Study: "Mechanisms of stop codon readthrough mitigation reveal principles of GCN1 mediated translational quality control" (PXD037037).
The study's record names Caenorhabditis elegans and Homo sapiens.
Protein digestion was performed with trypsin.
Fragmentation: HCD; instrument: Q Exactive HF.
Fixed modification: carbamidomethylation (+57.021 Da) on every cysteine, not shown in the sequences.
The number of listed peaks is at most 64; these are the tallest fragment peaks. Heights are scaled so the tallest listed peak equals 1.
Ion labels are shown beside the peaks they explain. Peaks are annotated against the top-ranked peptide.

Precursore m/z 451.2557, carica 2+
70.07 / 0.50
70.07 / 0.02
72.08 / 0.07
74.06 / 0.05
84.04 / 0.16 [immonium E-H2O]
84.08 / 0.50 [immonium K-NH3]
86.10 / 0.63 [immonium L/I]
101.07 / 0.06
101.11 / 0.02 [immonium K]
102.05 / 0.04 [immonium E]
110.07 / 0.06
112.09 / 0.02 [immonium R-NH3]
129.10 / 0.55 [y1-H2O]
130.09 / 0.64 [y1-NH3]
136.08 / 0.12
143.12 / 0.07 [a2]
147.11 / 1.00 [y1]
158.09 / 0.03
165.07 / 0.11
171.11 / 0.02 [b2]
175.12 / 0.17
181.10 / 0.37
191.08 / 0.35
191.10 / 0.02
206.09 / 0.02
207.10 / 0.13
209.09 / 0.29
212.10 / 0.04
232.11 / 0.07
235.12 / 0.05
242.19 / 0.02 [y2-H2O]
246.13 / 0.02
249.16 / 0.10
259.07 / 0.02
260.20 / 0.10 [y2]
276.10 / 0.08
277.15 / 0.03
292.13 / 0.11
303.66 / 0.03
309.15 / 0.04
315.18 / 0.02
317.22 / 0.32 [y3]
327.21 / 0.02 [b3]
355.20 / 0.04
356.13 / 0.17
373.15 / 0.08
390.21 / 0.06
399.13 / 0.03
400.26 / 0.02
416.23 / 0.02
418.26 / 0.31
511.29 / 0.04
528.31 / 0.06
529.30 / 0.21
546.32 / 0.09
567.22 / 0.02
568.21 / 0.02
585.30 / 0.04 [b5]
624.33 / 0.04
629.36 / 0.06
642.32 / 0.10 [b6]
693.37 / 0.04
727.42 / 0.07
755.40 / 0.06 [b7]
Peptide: IGREEGLK
Assignment confidence: 0.98
Other possibilities: none close
Matched intensity: 50% | Bonds covered: 5 of 7 | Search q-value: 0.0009 | Taxon: Homo sapiens | Observed mass: 900.497 Da